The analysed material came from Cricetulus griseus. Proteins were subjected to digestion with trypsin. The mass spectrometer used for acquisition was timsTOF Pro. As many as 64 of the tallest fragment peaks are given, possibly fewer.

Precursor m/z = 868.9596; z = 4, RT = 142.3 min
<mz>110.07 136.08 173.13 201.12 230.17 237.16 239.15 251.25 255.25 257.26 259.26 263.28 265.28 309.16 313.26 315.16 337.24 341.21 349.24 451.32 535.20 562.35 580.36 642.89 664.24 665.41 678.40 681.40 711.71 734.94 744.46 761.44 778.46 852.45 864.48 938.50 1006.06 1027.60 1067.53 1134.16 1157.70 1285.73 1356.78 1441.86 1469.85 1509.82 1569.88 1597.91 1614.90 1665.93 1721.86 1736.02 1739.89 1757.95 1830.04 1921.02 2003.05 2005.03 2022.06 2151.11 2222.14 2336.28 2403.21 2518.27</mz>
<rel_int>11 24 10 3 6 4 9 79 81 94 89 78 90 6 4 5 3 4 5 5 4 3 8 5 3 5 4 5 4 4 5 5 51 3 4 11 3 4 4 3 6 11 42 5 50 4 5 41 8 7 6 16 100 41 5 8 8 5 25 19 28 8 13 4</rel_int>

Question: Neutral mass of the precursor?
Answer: First m/z − 1.00728, then × 4: 3471.809 Da.

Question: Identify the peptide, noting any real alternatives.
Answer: [TMTpro]-AGK[TMTpro]YEQAIQC[Carbamidomethyl]YTEAISLC[Carbamidomethyl]PTEK[TMTpro] (prob. 99%)

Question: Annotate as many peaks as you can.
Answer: 136.08 = Y immonium | 341.21 = y3^2 | 451.32 = y1 | 562.35 = y2-H2O | 580.36 = y2 | 681.40 = y3 | 761.44 = y4-NH3 | 778.46 = y4 | 938.50 = y5 | 1067.53 = b13-NH3^2 | 1157.70 = b5 | 1285.73 = b6 | 1356.78 = b7 | 1441.86 = a8 | 1469.85 = b8 | 1597.91 = b9 | 1757.95 = b10 | 1921.02 = b11 | 2005.03 = b12-NH3 | 2022.06 = b12 | 2151.11 = b13 | 2222.14 = b14

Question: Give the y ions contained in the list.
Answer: y1, y2, y3, y4 and y5.

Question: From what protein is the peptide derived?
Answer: Mitochondrial import receptor subunit TOM70 (A0A8C2L7S6), residues 132 to 153 (shared; other genes: 2).